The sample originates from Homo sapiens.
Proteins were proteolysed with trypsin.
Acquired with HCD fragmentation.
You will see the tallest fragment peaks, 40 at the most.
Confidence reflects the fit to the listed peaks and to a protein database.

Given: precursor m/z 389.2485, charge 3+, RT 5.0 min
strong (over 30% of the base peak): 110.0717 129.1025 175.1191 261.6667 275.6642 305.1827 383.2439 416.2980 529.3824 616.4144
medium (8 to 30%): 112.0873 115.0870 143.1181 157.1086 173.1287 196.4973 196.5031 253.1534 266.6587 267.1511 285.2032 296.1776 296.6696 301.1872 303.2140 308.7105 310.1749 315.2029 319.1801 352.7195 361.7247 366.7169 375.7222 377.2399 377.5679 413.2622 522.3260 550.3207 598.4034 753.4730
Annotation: 110.0717 = imm(H) | 112.0873 = imm(R-NH3) | 157.1086 = y1-H2O+ | 175.1191 = y1+ | 266.6587 = b4-H2O++ | 267.1511 = b4-NH3++ | 275.6642 = b4++ | 285.2032 = b2+ | 303.2140 = y2+ | 308.7105 = y5++ | 310.1749 = b5-H2O++ | 319.1801 = b5++ | 366.7169 = b6-H2O++ | 375.7222 = b6++ | 377.2399 = y6++ | 383.2439 = prec-H2O+++ | 413.2622 = b3+ | 416.2980 = y3+ | 522.3260 = a4+ | 529.3824 = y4+ | 550.3207 = b4+ | 598.4034 = y5-H2O+ | 616.4144 = y5+ | 753.4730 = y6+
Shortlist: {"RKQHSLLKR": "99%"}
Calculated monoisotopic mass: 1164.7204 Da | Precursor error: +2.8 ppm | Share of listed intensity explained: 66% | Cleavages seen: 7 of 8 | Organism: Homo sapiens | Order not fixed by the main ion series: R1-K2